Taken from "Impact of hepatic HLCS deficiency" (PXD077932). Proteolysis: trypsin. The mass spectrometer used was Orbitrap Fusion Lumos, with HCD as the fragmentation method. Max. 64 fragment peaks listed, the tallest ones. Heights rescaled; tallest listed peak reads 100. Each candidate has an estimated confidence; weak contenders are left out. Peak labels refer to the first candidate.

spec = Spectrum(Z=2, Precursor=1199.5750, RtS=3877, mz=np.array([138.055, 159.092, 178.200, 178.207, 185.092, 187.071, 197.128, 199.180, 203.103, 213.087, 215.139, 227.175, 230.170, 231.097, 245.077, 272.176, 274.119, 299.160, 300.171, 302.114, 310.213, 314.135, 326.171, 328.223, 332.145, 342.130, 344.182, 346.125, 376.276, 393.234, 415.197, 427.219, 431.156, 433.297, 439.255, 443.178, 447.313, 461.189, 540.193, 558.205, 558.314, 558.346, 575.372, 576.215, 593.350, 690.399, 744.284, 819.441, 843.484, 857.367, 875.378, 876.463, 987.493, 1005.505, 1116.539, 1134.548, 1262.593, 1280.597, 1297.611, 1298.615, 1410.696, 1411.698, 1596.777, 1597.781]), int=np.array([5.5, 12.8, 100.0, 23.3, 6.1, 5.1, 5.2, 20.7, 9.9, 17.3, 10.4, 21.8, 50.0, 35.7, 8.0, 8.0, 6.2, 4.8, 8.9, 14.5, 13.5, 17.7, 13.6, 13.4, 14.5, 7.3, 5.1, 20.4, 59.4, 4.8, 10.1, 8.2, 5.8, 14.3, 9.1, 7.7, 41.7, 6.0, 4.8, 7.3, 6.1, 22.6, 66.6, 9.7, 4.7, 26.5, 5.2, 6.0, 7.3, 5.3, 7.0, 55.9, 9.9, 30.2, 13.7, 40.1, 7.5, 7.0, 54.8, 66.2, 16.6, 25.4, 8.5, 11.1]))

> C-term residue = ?
K, lysine.

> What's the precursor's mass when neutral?
The value is 2397.135 Da, the product of (m/z − 1.00728) and 2.

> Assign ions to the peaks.
y1 +K[TMT6plex] (376.28), y2 +A (447.31), y3 +Q (575.37), y4 +D (690.40), y5 +E (819.44), y6 +G (876.46), y7 +E (1005.51), y8 +E (1134.55), y9 +Y (1297.61), y10 +L (1410.70), y11 +W (1596.78), b2 +LL (227.18), b3 +T (328.22), b5 +ET (558.31), y3-17 (558.35), y7-18 (987.49), y8-18 (1116.54), y9-17 (1280.60), b3-18 (310.21), b4-18 (439.26), a2 (199.18), EG internal (187.07), LT-18 internal (197.13), TE-28 internal (203.10), TE-18 internal (213.09), LT internal (215.14), TE internal (231.10), ED internal (245.08), WL-28 internal (272.18), DW-28 internal (274.12), WL internal (300.17), DW internal (302.11), TET-18 internal (314.14), LTE-18 internal (326.17), TET internal (332.15), LTE internal (344.18), TED internal (346.13), DWL internal (415.20), EDW internal (431.16), TETE internal (461.19), W immonium (159.09), whole tag (230.17), y9 M+1 (1298.62), y10 M+1 (1411.70), y11 M+1 (1597.78)

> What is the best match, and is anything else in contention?
LLTETEDWLYEEGEDQAK[TMT6plex], near certain